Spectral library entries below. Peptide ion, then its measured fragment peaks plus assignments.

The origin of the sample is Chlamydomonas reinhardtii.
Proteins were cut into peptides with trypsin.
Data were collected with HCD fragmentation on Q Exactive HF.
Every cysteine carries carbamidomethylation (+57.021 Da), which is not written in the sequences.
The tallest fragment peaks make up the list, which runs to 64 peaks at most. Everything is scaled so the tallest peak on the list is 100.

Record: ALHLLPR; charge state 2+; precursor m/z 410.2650
peak 104.054 I=8.4, peak 110.072 I=100.0 immonium H,
peak 111.044 I=10.1, peak 115.087 I=7.7,
peak 120.081 I=10.2, peak 129.066 I=7.0,
peak 129.102 I=23.3, peak 130.086 I=13.0,
peak 131.071 I=6.5, peak 133.086 I=12.3,
peak 136.076 I=75.4, peak 136.085 I=5.7,
peak 138.066 I=5.1, peak 143.082 I=53.9,
peak 147.102 I=6.8, peak 147.113 I=18.0,
peak 155.070 I=13.9, peak 155.082 I=20.6,
peak 157.134 I=57.1 a2, peak 158.093 I=10.0 y1-NH3,
peak 159.093 I=5.1, peak 166.061 I=5.5,
peak 171.113 I=8.4, peak 175.119 I=46.3 y1,
peak 185.129 I=8.2 b2, peak 191.085 I=46.7,
peak 193.097 I=53.4, peak 198.123 I=5.1,
peak 199.181 I=17.5, peak 204.135 I=11.8,
peak 217.136 I=5.3, peak 219.080 I=22.2,
peak 219.112 I=7.2, peak 221.092 I=28.7,
peak 223.156 I=17.7, peak 227.175 I=5.4,
peak 234.125 I=5.8, peak 250.646 I=5.0,
peak 251.150 I=20.5, peak 255.145 I=12.5 y2-NH3,
peak 258.072 I=11.6, peak 272.172 I=14.1 y2,
peak 288.203 I=19.4, peak 304.176 I=11.6 b3-H2O,
peak 310.177 I=7.2, peak 318.203 I=76.8 y5++,
peak 322.187 I=15.4 b3, peak 334.177 I=5.4,
peak 364.234 I=5.9 LHL internal, peak 374.215 I=50.8,
peak 374.744 I=5.6 y6++, peak 385.256 I=28.9 y3,
peak 389.249 I=5.4, peak 432.255 I=9.3,
peak 472.249 I=5.4, peak 487.301 I=32.0,
peak 489.277 I=46.9, peak 498.340 I=63.9 y4,
peak 575.329 I=9.5, peak 600.383 I=19.0,
peak 602.362 I=48.0, peak 635.401 I=22.7 y5,
peak 712.387 I=11.4, peak 720.366 I=5.1
Conf.: 0.99

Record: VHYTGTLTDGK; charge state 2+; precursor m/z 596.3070
peak 110.072 I=56.2 immonium H, peak 120.081 I=7.6,
peak 129.102 I=47.1 y1-H2O, peak 130.086 I=9.4 y1-NH3,
peak 136.076 I=8.8 immonium Y, peak 145.050 I=8.0,
peak 147.103 I=18.8, peak 147.113 I=18.2 y1,
peak 149.045 I=7.9, peak 156.077 I=7.8,
peak 157.097 I=5.8, peak 159.091 I=11.3,
peak 159.113 I=31.3, peak 164.118 I=8.9,
peak 166.061 I=69.5, peak 167.055 I=11.5,
peak 175.119 I=22.2, peak 186.124 I=10.0 y2-H2O,
peak 187.108 I=29.2 y2-NH3, peak 204.134 I=38.8 y2,
peak 207.113 I=6.0, peak 209.140 I=31.0 a2,
peak 214.118 I=5.8, peak 220.108 I=48.0,
peak 226.117 I=5.7, peak 226.155 I=9.8,
peak 237.135 I=100.0 b2, peak 239.094 I=6.3,
peak 240.097 I=7.3, peak 244.166 I=82.5,
peak 254.113 I=9.1, peak 273.134 I=11.9 HY-CO internal,
peak 285.010 I=7.0, peak 287.007 I=7.7,
peak 288.203 I=16.6, peak 299.060 I=7.9,
peak 301.127 I=17.3 HY internal, peak 319.158 I=13.0 y3,
peak 333.191 I=10.2, peak 343.233 I=7.0,
peak 353.180 I=6.2, peak 355.071 I=6.9,
peak 355.197 I=6.2, peak 356.070 I=11.5,
peak 357.067 I=16.4, peak 360.069 I=9.3,
peak 400.198 I=22.9 b3, peak 420.209 I=15.8 y4,
peak 434.108 I=5.9, peak 475.004 I=11.8,
peak 533.293 I=7.3 y5, peak 537.764 I=6.6 y10-H2O++,
peak 546.771 I=20.0 y10++, peak 579.289 I=7.0,
peak 633.332 I=6.5, peak 691.359 I=13.1 y7,
peak 774.399 I=6.0 y8-H2O, peak 792.409 I=26.1 y8,
peak 849.421 I=5.9, peak 905.436 I=12.2,
peak 906.450 I=20.5, peak 937.454 I=10.3 y9-H2O,
peak 955.472 I=41.2 y9, peak 1005.499 I=8.7
Conf.: 0.99

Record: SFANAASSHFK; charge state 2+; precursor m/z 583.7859
peak 101.072 I=10.6, peak 110.072 I=17.2 immonium H,
peak 115.087 I=7.7, peak 120.081 I=35.0 immonium F,
peak 126.056 I=6.2, peak 129.066 I=6.3,
peak 129.102 I=15.1 y1-H2O, peak 130.087 I=7.1 y1-NH3,
peak 136.076 I=32.7, peak 147.102 I=6.0,
peak 147.113 I=10.3 y1, peak 154.051 I=6.6,
peak 157.098 I=6.2, peak 157.134 I=5.7,
peak 158.093 I=6.2, peak 169.098 I=12.5,
peak 175.119 I=26.4, peak 185.093 I=14.6,
peak 186.088 I=12.9, peak 187.145 I=6.8,
peak 202.083 I=5.7, peak 207.113 I=100.0 a2,
peak 212.103 I=18.9 AAS-H2O internal, peak 214.119 I=7.8,
peak 226.121 I=6.8, peak 230.115 I=7.1 AAS internal,
peak 235.075 I=10.0, peak 235.108 I=35.7 b2,
peak 235.143 I=23.8, peak 252.135 I=12.4,
peak 257.125 I=6.4 ANA internal, peak 258.108 I=7.0,
peak 263.139 I=54.5, peak 270.144 I=20.3,
peak 297.158 I=6.6, peak 306.147 I=10.8 b3,
peak 322.106 I=5.3, peak 325.186 I=28.7,
peak 339.167 I=6.7, peak 350.172 I=19.3,
peak 365.221 I=11.0, peak 410.280 I=6.7,
peak 415.230 I=17.9, peak 438.272 I=6.5,
peak 471.757 I=11.6, peak 506.314 I=5.3,
peak 516.280 I=6.1, peak 518.276 I=6.8 y4,
peak 520.281 I=42.3, peak 549.320 I=6.8,
peak 566.346 I=49.9, peak 567.329 I=54.0,
peak 605.308 I=10.3 y5, peak 631.309 I=7.1,
peak 668.308 I=6.9, peak 671.389 I=9.0,
peak 676.341 I=20.6 y6, peak 747.384 I=11.3 y7,
peak 861.428 I=11.3 y8, peak 904.421 I=5.4,
peak 912.378 I=6.3, peak 915.437 I=5.4 y9-NH3,
peak 932.459 I=20.9 y9, peak 942.501 I=11.4
Conf.: 0.99